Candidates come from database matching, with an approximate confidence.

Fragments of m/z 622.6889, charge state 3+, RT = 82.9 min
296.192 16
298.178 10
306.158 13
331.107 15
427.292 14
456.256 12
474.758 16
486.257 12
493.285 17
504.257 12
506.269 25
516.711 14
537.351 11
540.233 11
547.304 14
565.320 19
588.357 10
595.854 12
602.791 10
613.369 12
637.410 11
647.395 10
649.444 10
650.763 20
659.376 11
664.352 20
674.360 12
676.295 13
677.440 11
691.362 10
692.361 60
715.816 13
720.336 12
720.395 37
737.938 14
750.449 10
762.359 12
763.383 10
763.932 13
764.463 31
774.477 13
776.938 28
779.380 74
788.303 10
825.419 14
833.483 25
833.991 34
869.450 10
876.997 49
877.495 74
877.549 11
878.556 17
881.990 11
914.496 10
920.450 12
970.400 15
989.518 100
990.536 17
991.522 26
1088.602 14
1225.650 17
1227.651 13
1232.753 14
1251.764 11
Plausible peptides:
#1 LSLLLTHVPLSWLSMR (secure, 99%)
Calculated mass: 1865.0597 Da; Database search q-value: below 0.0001; Organism: Homo sapiens; Precursor neutral mass: 1865.045 Da; Residues whose order the peaks leave open: L5-T6, P9-L10, L13-S14, M15-R16
Ion assignments: 989.52 y8, 779.38 y6, 877.50 y15^2+ 13C, 692.36 y5, 877.00 y15^2+, 720.40 y12^2+, 833.99 y14^2+ 13C, 776.94 y13^2+, 506.27 y4, 833.48 y14^2+, 1225.65 y10, 296.19 b3-18, 427.29 b4, 1088.60 y9, 306.16 y2, 762.36 y6-17, 486.26 y8-18^2+, 877.55 b8, 298.18 int(PLS)

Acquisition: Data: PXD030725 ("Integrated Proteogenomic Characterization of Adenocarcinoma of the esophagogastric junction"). The sample derives from Homo sapiens. Conditions of this sample: material: esophagogastric junction tissue. Protein digestion was performed with trypsin. Measured on autoflex.